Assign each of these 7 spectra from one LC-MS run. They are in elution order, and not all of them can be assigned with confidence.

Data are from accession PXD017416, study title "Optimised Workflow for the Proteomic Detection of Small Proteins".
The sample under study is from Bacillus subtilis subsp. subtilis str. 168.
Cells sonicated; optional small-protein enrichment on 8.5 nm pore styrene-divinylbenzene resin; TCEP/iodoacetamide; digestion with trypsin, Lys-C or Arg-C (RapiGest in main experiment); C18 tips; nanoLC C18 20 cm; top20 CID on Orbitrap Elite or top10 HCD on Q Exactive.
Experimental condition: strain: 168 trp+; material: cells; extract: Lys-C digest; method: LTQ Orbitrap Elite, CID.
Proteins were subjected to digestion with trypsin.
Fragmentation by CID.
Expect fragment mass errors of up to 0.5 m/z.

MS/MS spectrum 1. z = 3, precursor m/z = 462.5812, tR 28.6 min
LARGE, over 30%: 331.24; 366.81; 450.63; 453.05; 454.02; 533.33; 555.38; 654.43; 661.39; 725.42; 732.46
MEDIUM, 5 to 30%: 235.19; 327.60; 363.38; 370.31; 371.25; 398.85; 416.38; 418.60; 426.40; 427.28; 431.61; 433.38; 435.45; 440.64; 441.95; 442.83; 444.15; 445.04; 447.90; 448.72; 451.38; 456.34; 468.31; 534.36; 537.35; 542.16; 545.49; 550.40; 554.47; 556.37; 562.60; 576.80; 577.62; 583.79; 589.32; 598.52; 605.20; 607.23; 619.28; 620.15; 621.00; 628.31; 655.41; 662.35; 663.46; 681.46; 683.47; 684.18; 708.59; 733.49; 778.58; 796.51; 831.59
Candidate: [Carbamyl]-RLGYQAVSPHSK, 80%
Identified fragments: y3 (371.25), y4 (468.31), y5 (555.38), y6 (654.43), y7 (725.42), y7(2+) (363.38), b3 (370.31), b4 (533.33), b5 (661.39), b5(2+) (331.24), b6 (732.46), b6(2+) (366.81), b7 (831.59), b7(2+) (416.38), b10(2+) (576.80), y10(2+) or y5-H2O (537.35), b4 M+1 (534.36), y5 M+1 (556.37), y6 M+1 (655.41), b5 M+1 (662.35), b6 M+1 (733.49)

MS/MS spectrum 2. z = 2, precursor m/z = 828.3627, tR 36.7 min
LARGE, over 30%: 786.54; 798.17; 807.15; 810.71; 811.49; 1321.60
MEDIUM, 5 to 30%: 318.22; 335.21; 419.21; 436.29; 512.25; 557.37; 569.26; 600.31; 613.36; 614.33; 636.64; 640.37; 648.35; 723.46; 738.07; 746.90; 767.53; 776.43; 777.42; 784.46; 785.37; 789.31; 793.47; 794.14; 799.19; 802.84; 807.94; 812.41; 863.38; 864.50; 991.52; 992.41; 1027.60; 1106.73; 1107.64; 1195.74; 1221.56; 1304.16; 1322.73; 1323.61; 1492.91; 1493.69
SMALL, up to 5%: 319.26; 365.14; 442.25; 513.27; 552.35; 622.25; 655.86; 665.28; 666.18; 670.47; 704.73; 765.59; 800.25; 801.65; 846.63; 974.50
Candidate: YK[Carbamyl]TNDQSYTSYDK, 70%; alternatively [Carbamyl]-YKTNDQSYTSYDK, 20%
Identified fragments (first sequence): y4 (512.25), y5 (613.36), y6 (776.43), y8 (991.52), y9 (1106.73), y11 (1321.60), b2 (335.21), b3 (436.29), b5 (665.28), b6 (793.47), y8-NH3 (974.50), b2-NH3 (318.22), b3-NH3 (419.21), b5-NH3 (648.35), y7 or b7-NH3 (863.38), y4 M+1 (513.27), y5 M+1 (614.33), y8 M+1 (992.41), y9 M+1 (1107.64), y11 M+1 (1322.73)

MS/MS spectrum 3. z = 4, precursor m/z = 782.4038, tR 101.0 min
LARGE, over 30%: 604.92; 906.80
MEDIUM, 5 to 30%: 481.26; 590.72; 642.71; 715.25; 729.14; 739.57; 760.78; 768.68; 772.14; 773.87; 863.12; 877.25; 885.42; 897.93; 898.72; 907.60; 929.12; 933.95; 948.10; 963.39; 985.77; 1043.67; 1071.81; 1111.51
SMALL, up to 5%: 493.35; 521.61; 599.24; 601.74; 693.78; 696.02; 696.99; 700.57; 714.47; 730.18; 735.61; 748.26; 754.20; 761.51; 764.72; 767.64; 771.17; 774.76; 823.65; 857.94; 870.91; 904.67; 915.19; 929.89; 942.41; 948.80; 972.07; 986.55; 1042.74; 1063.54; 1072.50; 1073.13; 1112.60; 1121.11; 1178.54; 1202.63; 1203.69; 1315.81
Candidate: ATLGGVC[Carbamidomethyl]LNVGC[Carbamidomethyl]IPSK[Carbamyl]ALINAGHRYENAK, 30%
Identified fragments: y13(2+) (729.14), y15(2+) (857.94), y16(2+) (906.80), y16(3+) (604.92), y17(2+) (963.39), y19(2+) (1071.81), y20(2+) (1121.11), y23(3+) (877.25), b12 (1202.63), b6-H2O (481.26), b12 M+1 (1203.69)

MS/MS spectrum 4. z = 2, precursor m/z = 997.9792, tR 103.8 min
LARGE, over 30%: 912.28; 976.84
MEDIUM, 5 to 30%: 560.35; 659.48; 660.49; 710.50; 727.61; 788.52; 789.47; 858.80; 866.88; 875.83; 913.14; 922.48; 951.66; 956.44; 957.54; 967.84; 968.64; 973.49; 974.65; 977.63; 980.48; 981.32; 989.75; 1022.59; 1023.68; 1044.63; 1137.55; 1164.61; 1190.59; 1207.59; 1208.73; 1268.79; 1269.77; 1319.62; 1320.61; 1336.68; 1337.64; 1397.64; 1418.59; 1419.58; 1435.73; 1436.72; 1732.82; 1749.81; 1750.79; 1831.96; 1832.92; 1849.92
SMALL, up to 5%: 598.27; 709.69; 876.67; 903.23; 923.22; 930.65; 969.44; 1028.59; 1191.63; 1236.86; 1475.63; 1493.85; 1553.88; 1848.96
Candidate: [Carbamyl]-ELRGVEMDAYEVGQEVK, 85%
Identified fragments: y5 (560.35), y6 (659.48), y7 (788.52), y8 (951.66), y9 (1022.59), y10 (1137.55), y11 (1268.79), y12 (1397.64), y14 (1553.88), y16(2+) (912.28), b5 (598.27), b8 (973.49), b9 (1044.63), b10 (1207.59), b11 (1336.68), b12 (1435.73), b15 (1749.81), b16 (1848.96), b6-NH3 (710.50), b8-NH3 (956.44), b10-NH3 (1190.59), b11-NH3 (1319.62), b15-NH3 (1732.82), b16-NH3 (1831.96), y6 M+1 (660.49), b8-NH3 M+1 (957.54), b8 M+1 (974.65), y9 M+1 (1023.68), b10-NH3 M+1 (1191.63), b10 M+1 (1208.73), y11 M+1 (1269.77), b11-NH3 M+1 (1320.61), b11 M+1 (1337.64), b12 M+1 (1436.72), b15 M+1 (1750.79), b16-NH3 M+1 (1832.92)

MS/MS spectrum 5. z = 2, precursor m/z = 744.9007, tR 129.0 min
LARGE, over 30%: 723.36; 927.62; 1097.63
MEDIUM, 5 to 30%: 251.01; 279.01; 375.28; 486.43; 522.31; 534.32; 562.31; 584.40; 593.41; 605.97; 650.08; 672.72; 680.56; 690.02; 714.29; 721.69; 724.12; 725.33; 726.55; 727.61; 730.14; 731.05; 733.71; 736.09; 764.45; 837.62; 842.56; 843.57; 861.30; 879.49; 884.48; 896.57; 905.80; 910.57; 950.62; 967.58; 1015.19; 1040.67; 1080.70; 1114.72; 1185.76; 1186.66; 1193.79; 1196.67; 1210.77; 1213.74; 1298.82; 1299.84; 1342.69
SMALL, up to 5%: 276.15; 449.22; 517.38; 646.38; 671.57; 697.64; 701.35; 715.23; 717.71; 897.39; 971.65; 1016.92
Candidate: FMLGLYK[Carbamyl]AFVEK, 90%
Identified fragments: y2 (276.15), y3 (375.28), y4 (522.31), y5 (593.41), y6 (764.45), y7 (927.62), y8 (1040.67), y9 (1097.63), y10 (1210.77), y10(2+) (605.97), y11(2+) (671.57), b4 (449.22), b5 (562.31), b6 (725.33), b7 (896.57), b8 (967.58), b9 (1114.72), b10 (1213.74), b11 (1342.69), y7-NH3 (910.57), y9-NH3 (1080.70), y10-NH3 (1193.79), b7-NH3 (879.49), b8-NH3 (950.62), b10-NH3 (1196.67), a5 (534.32), parent-H2O(2+) (736.09), b7 M+1 (897.39)

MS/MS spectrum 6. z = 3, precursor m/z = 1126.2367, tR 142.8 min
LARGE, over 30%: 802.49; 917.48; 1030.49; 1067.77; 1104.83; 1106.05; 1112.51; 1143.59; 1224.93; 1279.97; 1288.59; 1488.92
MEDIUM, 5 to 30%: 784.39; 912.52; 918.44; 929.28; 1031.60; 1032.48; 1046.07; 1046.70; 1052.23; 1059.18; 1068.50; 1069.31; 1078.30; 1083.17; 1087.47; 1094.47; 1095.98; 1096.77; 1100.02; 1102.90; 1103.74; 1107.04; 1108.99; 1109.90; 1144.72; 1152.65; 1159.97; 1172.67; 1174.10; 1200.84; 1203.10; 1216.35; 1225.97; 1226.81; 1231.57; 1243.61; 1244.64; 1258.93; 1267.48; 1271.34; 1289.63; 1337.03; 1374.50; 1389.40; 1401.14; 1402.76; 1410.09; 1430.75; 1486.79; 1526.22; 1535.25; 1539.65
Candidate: no reliable match

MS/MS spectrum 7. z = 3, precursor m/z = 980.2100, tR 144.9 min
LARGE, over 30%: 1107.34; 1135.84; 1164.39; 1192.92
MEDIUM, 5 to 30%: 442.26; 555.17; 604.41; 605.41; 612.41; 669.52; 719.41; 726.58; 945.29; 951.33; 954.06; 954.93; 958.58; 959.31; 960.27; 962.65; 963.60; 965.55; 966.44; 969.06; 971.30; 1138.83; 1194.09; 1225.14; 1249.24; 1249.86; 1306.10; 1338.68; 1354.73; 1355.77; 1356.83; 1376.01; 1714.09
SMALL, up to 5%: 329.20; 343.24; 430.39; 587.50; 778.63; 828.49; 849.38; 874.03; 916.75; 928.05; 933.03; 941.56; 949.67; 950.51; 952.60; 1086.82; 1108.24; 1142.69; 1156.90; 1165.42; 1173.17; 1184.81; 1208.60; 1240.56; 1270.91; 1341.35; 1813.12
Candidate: [Carbamyl]-TLAIIGGGPAGYAAAVSAAQQGRNVLLIDK, 40%
Identified fragments: y12 (1354.73), y22(2+) (1107.34), y23(2+) (1135.84), y24(2+) (1164.39), y25(2+) (1192.92), y26(2+) (1249.24), y28(2+) (1341.35), b3 (329.20), b4 (442.26), b5 (555.17), b6 (612.41), b7 (669.52), b8 (726.58), b19(2+) (828.49), y8-H2O (952.60)